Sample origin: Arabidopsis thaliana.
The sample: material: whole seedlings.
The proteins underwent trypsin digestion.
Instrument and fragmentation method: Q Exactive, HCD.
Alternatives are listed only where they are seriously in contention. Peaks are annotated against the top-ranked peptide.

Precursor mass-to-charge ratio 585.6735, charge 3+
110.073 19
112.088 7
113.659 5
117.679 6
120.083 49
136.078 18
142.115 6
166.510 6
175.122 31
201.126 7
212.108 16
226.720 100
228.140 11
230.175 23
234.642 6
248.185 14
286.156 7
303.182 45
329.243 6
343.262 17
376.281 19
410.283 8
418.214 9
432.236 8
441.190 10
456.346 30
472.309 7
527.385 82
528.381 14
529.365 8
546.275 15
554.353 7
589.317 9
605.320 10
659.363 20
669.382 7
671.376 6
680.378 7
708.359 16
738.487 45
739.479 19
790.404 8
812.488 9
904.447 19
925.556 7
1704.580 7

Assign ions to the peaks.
{"y1+ +R": 175.12, "y2+ +Q": 303.18, "y3+ +D": 418.21, "y4+ +Q": 546.28, "y5+ +L": 659.36, "y6+ +M": 790.40, "y7+ +N": 904.45, "b1+ +[TMT6plex]-L": 343.26, "b2+ +L": 456.35, "b3+ +A": 527.39, "b5+ +PN": 738.49, "y2-NH3+": 286.16, "internal-PN": 212.11, "internal-NL": 228.14, "imm R-NH3": 112.09, "cleaved tag": 230.18, "b3+ M+1": 528.38, "b5+ M+1": 739.48}

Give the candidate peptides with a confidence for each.
[TMT6plex]-LLAPNLNMLQDQR (confidence 99%)